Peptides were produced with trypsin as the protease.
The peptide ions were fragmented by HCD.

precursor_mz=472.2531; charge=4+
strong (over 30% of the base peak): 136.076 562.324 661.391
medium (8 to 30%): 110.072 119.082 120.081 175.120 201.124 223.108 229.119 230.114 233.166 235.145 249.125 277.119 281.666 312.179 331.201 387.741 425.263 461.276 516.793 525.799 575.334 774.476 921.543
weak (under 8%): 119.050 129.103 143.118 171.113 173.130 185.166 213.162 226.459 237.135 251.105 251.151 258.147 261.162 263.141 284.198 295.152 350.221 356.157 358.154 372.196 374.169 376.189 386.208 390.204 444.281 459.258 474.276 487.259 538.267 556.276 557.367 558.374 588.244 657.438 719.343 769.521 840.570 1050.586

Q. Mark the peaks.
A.
  175.120 y(1) +R
  312.179 y(2) +H
  425.263 y(3) +I
  562.324 y(4) +H
  281.666 y(4) 2+
  661.391 y(5) +V
  331.201 y(5) 2+
  774.476 y(6) +L
  387.741 y(6) 2+
  921.543 y(7) +F
  461.276 y(7) 2+
  1050.586 y(8) +E
  525.799 y(8) 2+
  575.334 y(9) 2+ +V
  230.114 b(2) +TQ
  374.169 b(4) +SG
  487.259 b(5) +L
  295.152 y(2)-NH3
  516.793 y(8)-H2O 2+
  356.157 b(4)-H2O
  556.276 b(6)-H2O
  719.343 b(7)-H2O
  459.258 a(5)
  143.118 int. GL-CO
  171.113 int. GL
  173.130 int. LS-CO
  185.166 int. LV-CO
  201.124 int. LS
  213.162 int. LV
  223.108 int. SY-CO
  229.119 int. VE
  233.166 int. FL-CO
  235.145 int. YV-CO
  237.135 int. VH
  249.125 int. EF-CO
  251.105 int. SY
  251.151 int. HI
  258.147 int. SGL
  261.162 int. FL
  263.141 int. YV
  277.119 int. EF
  350.221 int. LVH
  372.196 int. EFL-H2O
  376.189 int. VEF
  386.208 int. QSGL
  390.204 int. EFL
  110.072 imm. H
  120.081 imm. F
  136.076 imm. Y

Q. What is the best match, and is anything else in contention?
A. TQSGLSYVEFLVHIHR [confident, 99%]

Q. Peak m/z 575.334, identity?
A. Peak at m/z 575.334, assigned y(9) 2+: the last 9 residues (VEFLVHIHR), charge 2+.

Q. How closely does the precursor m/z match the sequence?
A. Theory gives m/z 472.2534; the error is then -0.7 ppm.